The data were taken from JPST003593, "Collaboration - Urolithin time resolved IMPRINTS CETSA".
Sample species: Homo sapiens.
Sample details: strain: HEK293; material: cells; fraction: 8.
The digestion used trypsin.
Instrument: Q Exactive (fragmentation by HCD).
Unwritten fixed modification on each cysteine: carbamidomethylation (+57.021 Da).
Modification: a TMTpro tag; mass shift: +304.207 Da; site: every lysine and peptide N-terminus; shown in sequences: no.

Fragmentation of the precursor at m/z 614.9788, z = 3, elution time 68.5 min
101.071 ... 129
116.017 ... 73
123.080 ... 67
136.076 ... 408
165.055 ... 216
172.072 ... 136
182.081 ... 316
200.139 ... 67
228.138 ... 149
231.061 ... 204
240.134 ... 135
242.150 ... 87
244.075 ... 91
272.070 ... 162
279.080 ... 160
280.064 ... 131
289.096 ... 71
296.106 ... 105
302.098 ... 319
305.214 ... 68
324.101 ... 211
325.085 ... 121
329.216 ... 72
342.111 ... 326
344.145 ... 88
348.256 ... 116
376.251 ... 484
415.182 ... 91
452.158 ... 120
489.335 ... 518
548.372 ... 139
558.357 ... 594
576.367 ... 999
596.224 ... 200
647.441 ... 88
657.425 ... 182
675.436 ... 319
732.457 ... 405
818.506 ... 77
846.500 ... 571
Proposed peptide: ALSVGNIDDALQCY (confident, 99%)
Mods: only the fixed ones; Formula: C73[13C]7H128N18[15N]2O27S; Mass error: -0.5 ppm; Explained intensity: 80%; Bonds covered: 8 of 13; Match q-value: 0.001; Precursor neutral mass: 1841.915 Da; Peptide ends: one end was not made by the enzyme
Annotated peaks:
imm(Q) 101.071
imm(Y) 136.076
internal GN 172.072
y1 182.081
internal DD 231.061
internal LQ 242.150
internal QC 289.096
internal DDA 302.098
whole tag 305.214
y2-H2O 324.101
y2 342.111
internal IDD 344.145
a1 348.256
b1 376.251
internal IDDA 415.182
y3-H2O 452.158
b2 489.335
a3 548.372
b3-H2O 558.357
b3 576.367
a4 647.441
b4-H2O 657.425
b4 675.436
b5 732.457
a6 818.506
b6 846.500